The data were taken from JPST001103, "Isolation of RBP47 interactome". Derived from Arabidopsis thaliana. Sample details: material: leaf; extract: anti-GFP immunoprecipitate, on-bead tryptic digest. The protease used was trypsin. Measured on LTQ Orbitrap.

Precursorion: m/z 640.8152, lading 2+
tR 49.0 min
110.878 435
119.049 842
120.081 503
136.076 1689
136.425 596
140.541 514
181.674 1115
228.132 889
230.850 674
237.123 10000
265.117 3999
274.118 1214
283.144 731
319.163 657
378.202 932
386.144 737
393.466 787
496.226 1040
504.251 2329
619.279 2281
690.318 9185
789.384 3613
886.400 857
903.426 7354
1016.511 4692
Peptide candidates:
- TYLNVADNSGAR - 99%
Formula: C53H85N17O20
Theoretical neutral mass: 1279.6157 Da
Precursor error: +0.1 ppm
Intensity explained: 83%
Backbone bonds with an ion: 6 of 11
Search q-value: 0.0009
Protein: Large ribosomal subunit protein uL14c (rpl14, P56792)
Protein positions: 6-17
Species: Arabidopsis thaliana
Observed mass: 1279.616 Da
Peptide ends: one end was not made by the enzyme
Residues the ladder does not order: T1-Y2, N8-R12
Peaks accounted for:
504.251	y5
619.279	y6
690.318	y7
789.384	y8
903.426	y9
1016.511	y10
265.117	b2
378.202	b3
886.400	y9-NH3
237.123	a2
228.132	internal LN
136.076	Imm-Y